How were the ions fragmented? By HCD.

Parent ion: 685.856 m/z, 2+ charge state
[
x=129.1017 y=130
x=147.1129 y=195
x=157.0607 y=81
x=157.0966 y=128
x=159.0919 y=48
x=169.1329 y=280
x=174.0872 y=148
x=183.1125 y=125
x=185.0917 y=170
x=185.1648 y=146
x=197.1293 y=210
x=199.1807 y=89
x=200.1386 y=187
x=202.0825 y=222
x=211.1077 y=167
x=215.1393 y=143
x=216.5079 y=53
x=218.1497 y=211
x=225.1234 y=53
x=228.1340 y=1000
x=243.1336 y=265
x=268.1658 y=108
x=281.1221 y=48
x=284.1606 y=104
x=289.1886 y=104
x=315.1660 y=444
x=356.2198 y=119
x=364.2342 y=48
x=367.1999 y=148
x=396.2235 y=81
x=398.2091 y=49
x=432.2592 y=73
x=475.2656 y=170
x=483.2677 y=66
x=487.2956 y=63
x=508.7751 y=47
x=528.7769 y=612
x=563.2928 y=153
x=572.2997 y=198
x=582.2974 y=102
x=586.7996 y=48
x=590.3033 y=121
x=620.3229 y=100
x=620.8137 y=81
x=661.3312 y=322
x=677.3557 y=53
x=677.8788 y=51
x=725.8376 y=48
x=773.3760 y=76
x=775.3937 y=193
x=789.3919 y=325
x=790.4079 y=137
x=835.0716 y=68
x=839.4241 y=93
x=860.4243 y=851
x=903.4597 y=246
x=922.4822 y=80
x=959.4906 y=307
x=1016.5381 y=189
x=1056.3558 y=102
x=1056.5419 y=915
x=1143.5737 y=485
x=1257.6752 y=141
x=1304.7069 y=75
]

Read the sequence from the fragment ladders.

The neutral mass calculated from the precursor m/z 685.856 and charge 2+ is 1369.697 Da.

y series, read from the C-terminus, beginning at water plus a proton (19.018):
y1 147.1129: +128.0951 = K
y2 218.1497: +71.0368 = A
y3 289.1886: +71.0389 = A
y4 475.2656: +186.0770 = W
y 661.3312: +186.0656 = perhaps W, or A + D, or E + G (order unknown)
y 789.3919: +128.0607 = Q
y 860.4243: +71.0324 = A
y 959.4906: +99.0663 = V
y 1056.5419: +97.0513 = P
y 1143.5737: +87.0318 = S
From: last y ion; to: whole peptide (MH+); difference: 227.13 = perhaps A + R, or L/I + N, or Q + V (order unknown)

From the N-terminus, the b series, with one proton (1.007) as its origin:
b2 228.1340: +227.1267 = perhaps A + R, or L/I + N, or Q + V (order unknown)
b3 315.1660: +87.0320 = S

These singly charged ions give only part of the sequence: <227.1267>SPVAQ<186.0656>WAAK.

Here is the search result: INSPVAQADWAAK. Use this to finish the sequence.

227.1267: IN, 227.127 by calculation
186.0656: AD, 186.064 by calculation
The whole peptide comes to 1369.699 Da, against 1369.697 measured.

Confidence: almost certain, 99%
Peak labels: 228.1340 = b2, 1056.5419 = y10, 860.4243 = y8, 528.7769 = y10^2, 1143.5737 = y11, 315.1660 = b3, 789.3919 = y7, 661.3312 = y6, 959.4906 = y9, 169.1329 = internal-PV-CO, 202.0825 = internal-NS, 218.1497 = y2, 197.1293 = internal-PV, 572.2997 = y11^2, 147.1129 = y1, 200.1386 = a2, 185.0917 = internal-SP, 475.2656 = y4, 211.1077 = b2-NH3, 563.2928 = y11-H2O^2, 174.0872 = internal-NS-CO, 129.1017 = y1-H2O, 157.0966 = internal-SP-CO, 268.1658 = internal-PVA, 284.1606 = internal-SPV, 289.1886 = y3, 396.2235 = internal-PVAQ, 159.0919 = imm(W)